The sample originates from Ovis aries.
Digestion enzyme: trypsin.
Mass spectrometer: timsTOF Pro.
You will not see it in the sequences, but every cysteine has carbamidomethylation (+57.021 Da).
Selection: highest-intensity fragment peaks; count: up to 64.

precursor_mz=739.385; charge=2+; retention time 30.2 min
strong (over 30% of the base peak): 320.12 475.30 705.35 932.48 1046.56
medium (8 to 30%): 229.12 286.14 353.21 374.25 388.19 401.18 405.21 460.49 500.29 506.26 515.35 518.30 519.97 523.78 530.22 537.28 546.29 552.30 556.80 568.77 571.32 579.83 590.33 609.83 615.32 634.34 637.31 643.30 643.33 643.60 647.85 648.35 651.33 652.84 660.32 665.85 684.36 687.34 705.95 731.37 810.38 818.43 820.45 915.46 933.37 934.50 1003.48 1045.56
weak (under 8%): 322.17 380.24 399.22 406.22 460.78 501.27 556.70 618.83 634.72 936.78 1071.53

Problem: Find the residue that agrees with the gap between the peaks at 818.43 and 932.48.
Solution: Subtraction gives 114.05, which matches the residue mass of asparagine (N) (114.04).

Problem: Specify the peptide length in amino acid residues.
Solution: A total of 13 residues.

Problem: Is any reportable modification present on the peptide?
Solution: No modification to report.

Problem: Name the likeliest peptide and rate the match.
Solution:
1. FGDLLNIDDTAKR	99%

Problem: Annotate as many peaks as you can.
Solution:
374.25	y3
475.30	y4
590.33	y5
705.35	y6
818.43	y7
932.48	y8
1045.56	y9
579.83	y10^2
665.85	y12^2
320.12	b3
546.29	b5
660.32	b6
1003.48	b9
687.34	y6-H2O
915.46	y8-NH3
571.32	y10-NH3^2
643.30	b6-NH3
643.33	b12-H2O^2
518.30	a5
229.12	internal-DL
286.14	internal-GDL

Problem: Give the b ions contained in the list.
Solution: b3, b5, b6 and b9.

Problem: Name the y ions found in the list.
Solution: y3, y4, y5, y6, y7, y8, y9, y10 and y12.

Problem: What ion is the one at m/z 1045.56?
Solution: m/z 1045.56 represents y9, namely the last 9 residues (LNIDDTAKR), charge 1+.